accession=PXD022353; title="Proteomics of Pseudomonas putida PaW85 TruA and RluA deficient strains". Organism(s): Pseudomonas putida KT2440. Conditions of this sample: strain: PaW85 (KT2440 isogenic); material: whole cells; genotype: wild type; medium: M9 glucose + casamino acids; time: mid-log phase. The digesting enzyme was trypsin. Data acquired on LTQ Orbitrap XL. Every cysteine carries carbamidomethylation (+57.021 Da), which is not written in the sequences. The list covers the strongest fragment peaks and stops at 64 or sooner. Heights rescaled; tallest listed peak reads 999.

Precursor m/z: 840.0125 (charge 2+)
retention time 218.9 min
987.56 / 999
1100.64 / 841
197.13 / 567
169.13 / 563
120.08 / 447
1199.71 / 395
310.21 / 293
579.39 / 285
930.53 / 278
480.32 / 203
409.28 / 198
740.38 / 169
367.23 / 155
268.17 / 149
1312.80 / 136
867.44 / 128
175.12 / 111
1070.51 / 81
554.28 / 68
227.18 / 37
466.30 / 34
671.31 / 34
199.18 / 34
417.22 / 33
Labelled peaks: {"175.12": "y1 +R", "930.53": "y9", "987.56": "y10 +G", "1100.64": "y11 +I", "1199.71": "y12 +V", "1312.80": "y13 +L", "268.17": "b3 +GLP", "367.23": "b4 +V", "480.32": "b5 +L", "579.39": "b6 +V", "169.13": "int. PV-CO", "197.13": "int. PV", "199.18": "int. LL-CO", "227.18": "int. LL", "310.21": "int. LPV", "409.28": "int. PVLV"}
Best candidate: GLPVLVIGGGSNLLLTR, strong
Mods: none
Elemental formula: C76H135N21O21
Monoisotopic mass: 1678.0141 Da
Backbone bonds with an ion: 7 of 16
From protein: UDP-N-acetylenolpyruvoylglucosamine reductase (murB, Q88LM5)